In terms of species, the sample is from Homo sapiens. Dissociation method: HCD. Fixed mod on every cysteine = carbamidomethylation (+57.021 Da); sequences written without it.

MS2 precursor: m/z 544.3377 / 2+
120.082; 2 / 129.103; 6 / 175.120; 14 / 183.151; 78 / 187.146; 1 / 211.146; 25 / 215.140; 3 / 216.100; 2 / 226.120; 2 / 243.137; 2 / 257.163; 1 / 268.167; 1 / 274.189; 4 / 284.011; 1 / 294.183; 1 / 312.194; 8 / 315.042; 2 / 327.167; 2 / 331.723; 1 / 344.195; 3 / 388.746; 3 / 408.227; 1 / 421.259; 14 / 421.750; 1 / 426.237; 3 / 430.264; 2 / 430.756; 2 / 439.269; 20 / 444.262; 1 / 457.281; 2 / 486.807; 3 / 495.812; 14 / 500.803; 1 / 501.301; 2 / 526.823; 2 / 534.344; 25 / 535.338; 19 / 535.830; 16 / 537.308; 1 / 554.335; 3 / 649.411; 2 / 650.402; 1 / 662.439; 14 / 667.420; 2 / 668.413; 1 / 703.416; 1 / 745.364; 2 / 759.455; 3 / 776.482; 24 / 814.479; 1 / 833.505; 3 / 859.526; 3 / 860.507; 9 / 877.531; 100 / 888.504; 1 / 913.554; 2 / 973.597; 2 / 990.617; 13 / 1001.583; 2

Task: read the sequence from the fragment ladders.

From precursor m/z 544.3377 and charge 2+, the neutral mass comes to 1086.661 Da.

From the C-terminus, the y series, with water plus one proton (19.018) as its origin:
y1 175.120: +156.102 = R
y2 274.189: +99.069 = V
y3 421.259: +147.070 = F
y4 534.344: +113.085 = L/I
y5 662.439: +128.095 = K
y6 776.482: +114.043 = N
y7 877.531: +101.049 = T
y8 990.617: +113.086 = L/I
Interval from the last y ion to the full peptide (MH+): 97.05 = P

Reading the b ions from the N-terminus, with a proton (1.007) as the start:
b2 211.146: +210.139 = a gap (could be L/I + P, in either order)
b3 312.194: +101.048 = T
b4 426.237: +114.043 = N
b5 554.335: +128.098 = K
b6 667.420: +113.085 = L/I
b8 913.554: +246.134 = a gap (could be F + V, in either order)
From the last b ion to the whole peptide (MH+ - H2O): 156.10 = R

With a calculated mass of 1086.655 Da, PITNKLFVR is the matched peptide. These steps cannot tell L from I.

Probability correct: 0.99
Assigned peaks: 120.082 imm(F), 175.120 y1, 183.151 a2, 187.146 IT-CO internal, 211.146 b2, 215.140 IT internal, 216.100 TN internal, 257.163 y2-NH3, 274.189 y2, 294.183 b3-H2O, 312.194 b3, 331.723 y5^2+, 344.195 TNK internal, 388.746 y6^2+, 408.227 b4-H2O, 421.259 y3, 426.237 b4, 430.264 y7-H2O^2+, 430.756 y7-NH3^2+, 439.269 y7^2+, 457.281 b8^2+, 486.807 y8-H2O^2+, 495.812 y8^2+, 534.344 y4, 535.338 precursor-H2O^2+, 535.830 precursor-NH3^2+, 537.308 b5-NH3, 554.335 b5, 649.411 b6-H2O, 662.439 y5, 667.420 b6, 759.455 y6-NH3, 776.482 y6, 859.526 y7-H2O, 860.507 y7-NH3, 877.531 y7, 913.554 b8, 973.597 y8-NH3, 990.617 y8